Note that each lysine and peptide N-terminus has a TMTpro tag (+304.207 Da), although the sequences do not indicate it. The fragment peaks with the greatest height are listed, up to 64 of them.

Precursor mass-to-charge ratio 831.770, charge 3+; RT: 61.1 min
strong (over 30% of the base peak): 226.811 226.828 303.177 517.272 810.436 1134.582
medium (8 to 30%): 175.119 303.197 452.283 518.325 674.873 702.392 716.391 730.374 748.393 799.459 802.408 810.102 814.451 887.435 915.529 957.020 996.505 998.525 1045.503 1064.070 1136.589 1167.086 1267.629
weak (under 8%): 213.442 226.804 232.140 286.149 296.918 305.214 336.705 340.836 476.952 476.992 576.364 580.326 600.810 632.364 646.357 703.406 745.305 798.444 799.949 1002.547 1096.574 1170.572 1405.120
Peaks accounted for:
y_1+: 175.119
y_2+: 303.177
y_4+: 517.272
y_7+: 802.408
y_9+: 998.525
b_1+: 452.283
b_3+: 730.374
b_5++: 646.357
b_6++: 674.873
b_7++: 748.393
y_2-NH3+: 286.149
y_12-CH4SO+: 1267.629
precursor-CH4SO+++: 810.436
intact tag: 305.214
Assignment: FYDKEGM[Oxidation]PVVADVDQR (high)
Modified residues: oxidation on M7
Molecular formula: C98[13C]14H175N23[15N]4O34S
Share of listed intensity explained: 42%

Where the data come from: Proteins were subjected to digestion with trypsin. Measured on Orbitrap Fusion Lumos.